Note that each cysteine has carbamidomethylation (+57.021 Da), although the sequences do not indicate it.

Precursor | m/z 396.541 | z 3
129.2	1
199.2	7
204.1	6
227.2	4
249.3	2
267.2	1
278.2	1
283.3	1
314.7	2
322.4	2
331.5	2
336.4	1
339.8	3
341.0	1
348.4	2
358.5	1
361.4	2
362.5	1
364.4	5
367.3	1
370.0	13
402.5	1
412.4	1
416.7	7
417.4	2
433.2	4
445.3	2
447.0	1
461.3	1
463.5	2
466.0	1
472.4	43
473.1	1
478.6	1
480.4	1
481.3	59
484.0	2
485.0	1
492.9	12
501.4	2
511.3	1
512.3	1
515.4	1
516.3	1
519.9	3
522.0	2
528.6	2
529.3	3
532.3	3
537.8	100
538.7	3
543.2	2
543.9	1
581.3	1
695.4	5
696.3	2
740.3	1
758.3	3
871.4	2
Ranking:
1) ILEHYVNDGK (high, 99%)
PTMs: none
Theoretical neutral mass: 1186.5982 Da
Matched intensity: 77%
Cleavages seen: 7 of 9
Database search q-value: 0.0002
From protein: D-amino acid oxidase 2, isoform A (Daao2, Q9VM80)
Residues: 20-29
Labelled peaks: y2 at 204.1 | y4 at 433.2 | y5 at 532.3 | y6 at 695.4 | y7++ at 416.7 | y8++ at 481.3 | y9++ at 537.8 | b2 at 227.2 | b8++ at 492.9 | y8-H2O++ at 472.4 | b6-NH3++ at 370.0 | a2 at 199.2 | y6 isotope at 696.3

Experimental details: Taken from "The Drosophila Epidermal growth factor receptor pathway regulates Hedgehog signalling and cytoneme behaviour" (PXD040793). The sample derives from Drosophila melanogaster. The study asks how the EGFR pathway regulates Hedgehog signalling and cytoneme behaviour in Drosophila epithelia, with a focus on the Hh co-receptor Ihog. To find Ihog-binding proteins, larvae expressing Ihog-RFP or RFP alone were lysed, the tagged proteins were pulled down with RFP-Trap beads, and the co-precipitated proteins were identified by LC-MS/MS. Sample details: material: whole larvae; genotype: act-Gal4, Gal80ts > UAS-Ihog-RFP; treatment: RFP-Trap pull-down of Ihog-RFP; time: 18 h transgene expression; extract: RFP-Trap immunoprecipitate. Cleaved with trypsin. Mass spectrometer LTQ Orbitrap Velos, fragmentation CID. Low-resolution MS/MS; allow 0.5 m/z on fragment masses.